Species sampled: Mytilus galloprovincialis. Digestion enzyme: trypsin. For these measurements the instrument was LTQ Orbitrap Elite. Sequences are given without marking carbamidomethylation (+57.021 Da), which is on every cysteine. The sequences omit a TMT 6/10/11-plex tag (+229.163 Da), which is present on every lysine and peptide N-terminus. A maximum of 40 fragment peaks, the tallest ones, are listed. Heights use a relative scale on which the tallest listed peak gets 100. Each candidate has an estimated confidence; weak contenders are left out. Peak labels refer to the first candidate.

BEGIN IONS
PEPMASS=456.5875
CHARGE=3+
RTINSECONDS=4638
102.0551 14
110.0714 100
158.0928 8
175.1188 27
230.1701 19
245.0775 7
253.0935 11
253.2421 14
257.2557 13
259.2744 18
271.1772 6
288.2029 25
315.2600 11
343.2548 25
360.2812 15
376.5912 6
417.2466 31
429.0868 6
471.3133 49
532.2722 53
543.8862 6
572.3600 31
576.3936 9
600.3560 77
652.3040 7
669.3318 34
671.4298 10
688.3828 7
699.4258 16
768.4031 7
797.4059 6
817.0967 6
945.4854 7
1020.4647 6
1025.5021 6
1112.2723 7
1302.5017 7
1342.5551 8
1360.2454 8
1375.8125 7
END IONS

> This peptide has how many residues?
Residues: 9.

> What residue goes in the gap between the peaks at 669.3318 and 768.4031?
Observed difference: 99.0713. Matching residue: valine (V). Residue mass: 99.0684.

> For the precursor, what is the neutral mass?
1366.741 Da, from (m/z − 1.00728) × 3.

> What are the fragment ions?
175.1188 y1; 288.2029 y2; 417.2466 y3; 532.2722 y4; 669.3318 y5; 768.4031 y6; 1025.5021 y8; 343.2548 b1; 471.3133 b2; 600.3560 b3; 699.4258 b4; 158.0928 y1-NH3; 271.1772 y2-NH3; 652.3040 y5-NH3; 315.2600 a1; 572.3600 a3; 671.4298 a4; 245.0775 DE internal; 253.0935 HD internal; 102.0551 immonium E; 110.0714 immonium H; 230.1701 intact tag

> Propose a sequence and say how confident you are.
LQEVHDELR (0.99)